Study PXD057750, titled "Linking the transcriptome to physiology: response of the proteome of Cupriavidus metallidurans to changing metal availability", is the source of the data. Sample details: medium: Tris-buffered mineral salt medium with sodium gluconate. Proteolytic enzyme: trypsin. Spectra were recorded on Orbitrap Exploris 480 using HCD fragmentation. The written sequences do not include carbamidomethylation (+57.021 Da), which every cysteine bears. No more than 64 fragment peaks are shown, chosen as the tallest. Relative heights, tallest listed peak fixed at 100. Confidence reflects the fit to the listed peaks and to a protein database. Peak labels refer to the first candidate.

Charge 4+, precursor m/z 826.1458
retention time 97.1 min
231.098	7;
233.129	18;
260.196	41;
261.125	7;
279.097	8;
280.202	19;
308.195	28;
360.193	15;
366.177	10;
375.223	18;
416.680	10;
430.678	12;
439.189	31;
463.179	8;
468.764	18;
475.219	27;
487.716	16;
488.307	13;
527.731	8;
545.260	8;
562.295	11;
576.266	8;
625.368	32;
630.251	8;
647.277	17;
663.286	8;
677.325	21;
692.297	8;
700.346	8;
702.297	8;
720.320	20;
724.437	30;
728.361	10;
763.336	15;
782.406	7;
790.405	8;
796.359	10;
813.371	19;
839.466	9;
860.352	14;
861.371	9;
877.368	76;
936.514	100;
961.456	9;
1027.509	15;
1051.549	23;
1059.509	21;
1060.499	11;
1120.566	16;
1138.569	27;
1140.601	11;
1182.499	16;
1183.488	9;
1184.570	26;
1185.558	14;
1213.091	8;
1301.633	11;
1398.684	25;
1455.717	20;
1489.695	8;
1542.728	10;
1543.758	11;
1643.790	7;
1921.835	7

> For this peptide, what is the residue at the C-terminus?
That is lysine (K).

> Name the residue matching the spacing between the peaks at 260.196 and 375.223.
A difference of 115.027 is observed; it matches aspartate (D), residue mass 115.027.

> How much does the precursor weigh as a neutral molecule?
The neutral mass is 3300.554 Da, from (m/z − 1.00728) × 4.

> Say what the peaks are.
m/z 260.196: y2 +LK
m/z 375.223: y3 +D
m/z 488.307: y4 +I
m/z 625.368: y5 +H
m/z 724.437: y6 +V
m/z 839.466: y7 +D
m/z 936.514: y8 +P
m/z 468.764: y8(2+)
m/z 1051.549: y9 +D
m/z 1138.569: y10 +S
m/z 1301.633: y11 +Y
m/z 1398.684: y12 +P
m/z 1455.717: y13 +G
m/z 728.361: y13(2+)
m/z 1542.728: y14 +S
m/z 1643.790: y15 +T
m/z 961.456: y17(2+) +YD
m/z 1059.509: y19(2+) +PV
m/z 1213.091: y22(2+) +PPI
m/z 231.098: b2 +TE
m/z 545.260: b5 +KGE
m/z 692.297: b6 +M(+15.99)
m/z 763.336: b7 +A
m/z 877.368: b8 +N
m/z 439.189: b8(2+)
m/z 487.716: b9(2+) +P
m/z 1184.570: b11 +PI
m/z 1543.758: b14 +PVY
m/z 1120.566: y10-H2O
m/z 813.371: b8-CH4SO
m/z 860.352: b8-NH3
m/z 430.678: b8-NH3(2+)
m/z 527.731: b10-NH3(2+)
m/z 233.129: PY-CO internal
m/z 261.125: PY internal
m/z 279.097: YD internal
m/z 308.195: PPI internal
m/z 360.193: PVY internal
m/z 366.177: HID internal
m/z 475.219: PVYD internal
m/z 562.295: PDVHI internal
m/z 576.266: PVYDT internal
m/z 677.325: PDVHID internal

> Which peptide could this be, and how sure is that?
{"TEKGEM(+15.99)ANPPIPVYDTSGPYSDPDVHIDLK": "high"}

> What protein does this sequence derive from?
Phosphomethylpyrimidine synthase (thiC, Q1LS28), residues 52 to 81.

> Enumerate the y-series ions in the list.
y2, y3, y4, y5, y6, y7, y8, y9, y10, y11, y12, y13, y14, y15, y17, y19 and y22.